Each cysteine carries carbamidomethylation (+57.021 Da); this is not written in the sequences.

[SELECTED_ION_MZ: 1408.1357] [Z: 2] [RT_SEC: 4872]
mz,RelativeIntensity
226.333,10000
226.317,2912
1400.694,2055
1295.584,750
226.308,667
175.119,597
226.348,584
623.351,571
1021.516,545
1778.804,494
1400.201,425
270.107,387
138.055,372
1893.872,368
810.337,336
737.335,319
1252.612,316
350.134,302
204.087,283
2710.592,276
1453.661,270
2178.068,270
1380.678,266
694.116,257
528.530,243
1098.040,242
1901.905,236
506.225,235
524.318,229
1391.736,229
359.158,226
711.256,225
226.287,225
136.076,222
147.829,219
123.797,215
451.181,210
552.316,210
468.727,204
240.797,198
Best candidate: YDATMVEINPMVEDADGKVLCMDAK
Probability: 0.90
Precursor mass error: -0.6 ppm
Explained intensity: 9%
Bond coverage: 6 of 24
Source protein: Succinate--CoA ligase [ADP-forming] subunit beta, mitochondrial (Sucla2, F1LM47)
Organism: Rattus norvegicus
Residues the ladder does not order: Y1-A3, M5-E7, I8-N9, P10-D16, G17-V19, L20-K25
Marked peaks: {"y6": 737.335, "y9 +GKV": 1021.516, "y16": 1778.804, "b3 +YDA": 350.134, "b4 +T": 451.181, "b7 +MVE": 810.337, "imm(Y)": 136.076}

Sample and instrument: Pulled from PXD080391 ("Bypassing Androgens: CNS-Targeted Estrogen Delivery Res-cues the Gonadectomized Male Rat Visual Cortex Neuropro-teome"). Taxon: Rattus norvegicus. The sample: strain: Brown Norway; material: visual cortex; treatment: orchiectomy. For digestion, trypsin was used. The spectra were recorded on Orbitrap Exploris 480.